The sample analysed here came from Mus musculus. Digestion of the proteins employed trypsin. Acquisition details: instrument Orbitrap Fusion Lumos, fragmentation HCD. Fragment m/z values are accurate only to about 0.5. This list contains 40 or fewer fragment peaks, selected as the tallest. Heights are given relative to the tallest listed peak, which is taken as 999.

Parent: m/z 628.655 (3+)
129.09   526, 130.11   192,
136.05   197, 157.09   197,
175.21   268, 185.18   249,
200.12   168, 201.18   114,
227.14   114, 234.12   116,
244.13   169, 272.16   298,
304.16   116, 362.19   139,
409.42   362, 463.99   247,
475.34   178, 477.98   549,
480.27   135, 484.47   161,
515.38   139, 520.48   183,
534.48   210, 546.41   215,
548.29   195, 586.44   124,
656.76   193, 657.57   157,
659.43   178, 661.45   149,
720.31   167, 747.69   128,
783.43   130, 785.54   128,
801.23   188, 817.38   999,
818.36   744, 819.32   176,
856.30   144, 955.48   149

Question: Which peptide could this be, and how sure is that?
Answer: LAVKEFEHLPGETEER, near certain, 99%

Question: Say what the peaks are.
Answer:
y1	175.21
y2	304.16
y6	720.31
y7	817.38
y13++	801.23
b2	185.18
b8++	477.98
y1-H2O or a2	157.09
b7++ or y7++	409.42
y9++ or b9++	534.48

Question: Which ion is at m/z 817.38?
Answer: m/z 817.38 is assigned as y7, that is, the last 7 residues (PGETEER), charge 1+.